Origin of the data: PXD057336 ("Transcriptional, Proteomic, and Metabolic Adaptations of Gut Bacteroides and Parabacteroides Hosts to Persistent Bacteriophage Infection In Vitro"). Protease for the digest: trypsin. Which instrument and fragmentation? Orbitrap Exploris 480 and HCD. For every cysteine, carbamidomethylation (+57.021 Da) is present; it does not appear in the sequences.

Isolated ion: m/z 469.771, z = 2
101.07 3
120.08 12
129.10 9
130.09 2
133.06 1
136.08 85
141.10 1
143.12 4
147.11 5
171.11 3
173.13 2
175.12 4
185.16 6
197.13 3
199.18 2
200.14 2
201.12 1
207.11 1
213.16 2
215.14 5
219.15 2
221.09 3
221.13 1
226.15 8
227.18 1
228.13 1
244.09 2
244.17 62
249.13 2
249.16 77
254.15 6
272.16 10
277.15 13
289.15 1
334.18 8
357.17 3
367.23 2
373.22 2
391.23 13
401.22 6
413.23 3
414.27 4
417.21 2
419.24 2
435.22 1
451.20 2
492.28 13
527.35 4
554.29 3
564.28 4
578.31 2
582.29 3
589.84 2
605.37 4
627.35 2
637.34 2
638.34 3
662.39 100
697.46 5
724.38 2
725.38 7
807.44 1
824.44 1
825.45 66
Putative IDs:
1. IYGITFPK, about even, 50%
2. LYGITFPK, about even, 50%
Precursor neutral mass: 937.527 Da
Fragment assignments (first sequence): 120.08 Imm-F | 129.10 y1-H2O+ | 130.09 y1-NH3+ | 136.08 Imm-Y | 143.12 GI-CO internal | 147.11 y1+ | 171.11 GI internal | 197.13 IT-H2O internal | 215.14 IT internal | 221.09 YG internal | 226.15 y2-H2O+ | 244.17 y2+ | 249.16 a2+ | 254.15 GIT-H2O internal | 272.16 GIT internal | 277.15 b2+ | 334.18 b3+ | 373.22 y3-H2O+ | 391.23 y3+ | 413.23 y7++ | 435.22 YGIT internal | 492.28 y4+ | 605.37 y5+ | 662.39 y6+ | 807.44 y7-H2O+ | 825.45 y7+